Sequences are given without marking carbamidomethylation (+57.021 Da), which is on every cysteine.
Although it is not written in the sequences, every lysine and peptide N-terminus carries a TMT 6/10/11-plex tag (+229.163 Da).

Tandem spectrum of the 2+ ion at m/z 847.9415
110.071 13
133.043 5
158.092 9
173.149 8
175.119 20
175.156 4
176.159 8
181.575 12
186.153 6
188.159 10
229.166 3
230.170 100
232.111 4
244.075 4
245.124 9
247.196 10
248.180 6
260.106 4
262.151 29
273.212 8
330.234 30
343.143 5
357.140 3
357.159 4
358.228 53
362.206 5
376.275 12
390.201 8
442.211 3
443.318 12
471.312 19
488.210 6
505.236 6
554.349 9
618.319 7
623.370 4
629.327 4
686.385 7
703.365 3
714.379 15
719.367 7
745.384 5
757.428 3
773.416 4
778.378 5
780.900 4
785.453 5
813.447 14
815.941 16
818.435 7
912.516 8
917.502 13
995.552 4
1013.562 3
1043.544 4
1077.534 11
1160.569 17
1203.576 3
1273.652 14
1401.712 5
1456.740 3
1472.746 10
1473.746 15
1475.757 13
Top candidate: QLM[+15.9949]CVVTLGGESR
Reliability: firm, 99%
Could also be: none
Elemental formula: C67[13C]4H124N19[15N]O23S2
Calculated monoisotopic mass: 1693.8694 Da
Precursor error: -0.6 ppm
Intensity explained: 65%
Backbone bonds with an ion: 10 of 12
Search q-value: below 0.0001
Species: Mus musculus
Observed mass: 1693.868 Da
Assigned peaks: 133.043 is C(cam) immonium, 158.092 is y1-NH3, 175.119 is y1, 230.170 is whole tag, 245.124 is y2-NH3, 262.151 is y2, 330.234 is a1, 358.228 is b1, 443.318 is a2, 471.312 is b2, 488.210 is y5-NH3, 505.236 is y5, 554.349 is b3-CH4SO, 618.319 is y6, 714.379 is b4-CH4SO, 719.367 is y7, 778.378 is b4, 813.447 is b5-CH4SO, 815.941 is precursor-CH4SO++, 818.435 is y8, 912.516 is b6-CH4SO, 917.502 is y9, 1013.562 is b7-CH4SO, 1077.534 is y10, 1160.569 is y11-CH4SO, 1273.652 is y12-CH4SO

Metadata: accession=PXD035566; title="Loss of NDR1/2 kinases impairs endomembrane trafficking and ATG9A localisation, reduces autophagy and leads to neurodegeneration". The specimen is from Mus musculus. Enzyme: trypsin. Mass spectrometer: Orbitrap Eclipse. Fragmentation method: HCD.